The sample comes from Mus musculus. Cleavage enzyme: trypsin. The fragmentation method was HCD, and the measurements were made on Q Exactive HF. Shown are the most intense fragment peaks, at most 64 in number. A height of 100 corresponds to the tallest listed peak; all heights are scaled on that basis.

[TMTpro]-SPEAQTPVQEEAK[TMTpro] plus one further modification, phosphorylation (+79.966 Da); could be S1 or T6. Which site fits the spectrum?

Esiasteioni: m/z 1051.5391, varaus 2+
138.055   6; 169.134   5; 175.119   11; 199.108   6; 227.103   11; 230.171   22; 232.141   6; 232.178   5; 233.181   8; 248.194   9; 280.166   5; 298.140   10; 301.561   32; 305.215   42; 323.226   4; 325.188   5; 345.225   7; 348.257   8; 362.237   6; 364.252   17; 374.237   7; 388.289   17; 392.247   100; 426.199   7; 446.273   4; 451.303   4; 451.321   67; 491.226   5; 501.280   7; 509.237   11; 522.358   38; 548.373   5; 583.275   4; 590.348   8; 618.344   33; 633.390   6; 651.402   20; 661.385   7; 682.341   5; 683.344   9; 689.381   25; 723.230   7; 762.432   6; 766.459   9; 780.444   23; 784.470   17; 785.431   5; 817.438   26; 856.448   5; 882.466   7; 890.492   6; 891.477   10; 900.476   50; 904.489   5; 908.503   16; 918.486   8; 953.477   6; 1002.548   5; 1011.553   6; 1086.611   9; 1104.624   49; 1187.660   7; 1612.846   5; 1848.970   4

Ion(s) b1 at 392.247, b3 at 618.344 and b5 at 817.438: match for T6, no match for S1. The modification is placed on T6, which gives [TMTpro]-SPEAQT[Phospho]PVQEEAK[TMTpro].

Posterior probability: 99%
Peak labels:
- b1, 392.25
- y1, 451.32
- b6-98, 900.48
- y7, 1104.62
- cleaved tag, 305.22
- y2, 522.36
- b3, 618.34
- b5, 817.44
- b4, 689.38
- y4, 780.44
- y3, 651.40
- a1, 364.25
- y5, 908.50
- internal PE, 227.10
- internal PEA, 298.14
- y5-17, 891.48
- y7-18, 1086.61
- a3, 590.35
- internal PEAQ, 426.20
- y8-98, 1187.66
- a4, 661.39
- y5-18, 890.49
- y3-18, 633.39
- y4-18, 762.43
- internal PE-28, 199.11
- precursor-98^2, 1002.55
- y12-98, 1612.85
- internal PVQ, 325.19
- internal PVQEE, 583.28